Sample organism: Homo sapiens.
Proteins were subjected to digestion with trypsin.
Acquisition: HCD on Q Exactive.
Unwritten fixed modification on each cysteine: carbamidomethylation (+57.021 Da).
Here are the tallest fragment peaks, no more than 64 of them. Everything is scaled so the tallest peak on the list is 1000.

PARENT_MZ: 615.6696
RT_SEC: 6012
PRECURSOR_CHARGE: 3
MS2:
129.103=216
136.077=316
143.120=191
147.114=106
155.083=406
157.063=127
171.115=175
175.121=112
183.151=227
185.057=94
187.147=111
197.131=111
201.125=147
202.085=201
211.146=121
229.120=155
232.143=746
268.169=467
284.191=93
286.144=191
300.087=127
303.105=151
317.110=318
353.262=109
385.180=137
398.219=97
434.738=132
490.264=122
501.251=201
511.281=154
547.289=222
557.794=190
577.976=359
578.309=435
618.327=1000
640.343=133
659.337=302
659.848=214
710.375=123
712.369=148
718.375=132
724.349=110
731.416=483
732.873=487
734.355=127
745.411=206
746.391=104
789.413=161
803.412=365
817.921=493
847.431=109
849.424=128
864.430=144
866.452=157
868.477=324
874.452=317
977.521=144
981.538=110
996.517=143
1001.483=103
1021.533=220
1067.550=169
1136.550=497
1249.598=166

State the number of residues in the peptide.
Peptide length = 17 residues.

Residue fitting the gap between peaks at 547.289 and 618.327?
Delta = 71.038; match: alanine (A) (residue mass 71.037).

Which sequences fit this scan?
LPGLFSYAQHIASIDGR
Est. probability: 0.99

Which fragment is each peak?
y1+ +R (175.121), y2+ +G (232.143), y5+ +SID (547.289), y6+ +A (618.327), y7+ +I (731.416), y8+ +H (868.477), y8++ (434.738), y12++ (659.337), y13++ +F (732.873), y14++ +L (789.413), y15++ +G (817.921), y16++ +P (866.452), b2+ +LP (211.146), b3+ +G (268.169), b9+ (977.521), b10++ +H (557.794), a2+ (183.151), internal GL-CO (143.120), internal PG (155.083), internal GL (171.115), internal SI (201.125), internal ID (229.120), internal IDG (286.144), immonium Y (136.077)

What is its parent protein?
Mitochondrial carrier homolog 2 (MTCH2, Q9Y6C9), residues 51 to 67.